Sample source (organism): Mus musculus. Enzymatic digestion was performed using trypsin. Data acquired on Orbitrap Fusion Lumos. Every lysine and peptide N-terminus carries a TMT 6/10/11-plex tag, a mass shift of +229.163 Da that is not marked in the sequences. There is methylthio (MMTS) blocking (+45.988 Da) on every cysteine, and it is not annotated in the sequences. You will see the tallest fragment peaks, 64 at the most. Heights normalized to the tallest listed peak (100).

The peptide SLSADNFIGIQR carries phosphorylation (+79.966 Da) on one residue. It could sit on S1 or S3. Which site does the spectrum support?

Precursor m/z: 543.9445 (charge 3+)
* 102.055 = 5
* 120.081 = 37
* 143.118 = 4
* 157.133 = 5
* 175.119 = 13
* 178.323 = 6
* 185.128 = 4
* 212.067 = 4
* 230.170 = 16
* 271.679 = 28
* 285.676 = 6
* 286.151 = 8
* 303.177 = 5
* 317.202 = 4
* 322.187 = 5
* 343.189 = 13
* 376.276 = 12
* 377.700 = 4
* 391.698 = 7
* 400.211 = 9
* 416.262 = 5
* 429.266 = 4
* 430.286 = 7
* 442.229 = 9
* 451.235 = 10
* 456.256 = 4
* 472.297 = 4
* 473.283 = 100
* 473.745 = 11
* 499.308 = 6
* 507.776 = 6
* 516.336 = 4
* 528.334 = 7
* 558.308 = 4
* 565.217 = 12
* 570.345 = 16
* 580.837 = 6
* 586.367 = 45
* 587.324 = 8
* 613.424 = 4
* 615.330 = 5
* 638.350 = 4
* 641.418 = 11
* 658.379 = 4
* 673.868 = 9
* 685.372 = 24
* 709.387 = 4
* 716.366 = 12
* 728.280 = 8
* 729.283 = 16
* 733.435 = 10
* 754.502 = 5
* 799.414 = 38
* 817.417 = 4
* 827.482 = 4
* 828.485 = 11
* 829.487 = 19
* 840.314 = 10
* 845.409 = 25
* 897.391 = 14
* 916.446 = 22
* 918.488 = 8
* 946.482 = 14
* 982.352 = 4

site: S3 | peptide: SLS(ph)ADNFIGIQR. S3 fits b1 at 317.202 and b2 at 430.286; the alternative, S1, fails to.

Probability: 0.99
Identified fragments:
120.081  imm(F)
175.119  y1
230.170  tag ion
286.151  y2-NH3
303.177  y2
317.202  b1
416.262  y3
430.286  b2
456.256  y4-NH3
473.283  y4
499.308  b3-H3PO4
570.345  b4-H3PO4
586.367  y5
685.372  b5-H3PO4
733.435  y6
799.414  b6-H3PO4
897.391  b6
946.482  b7-H3PO4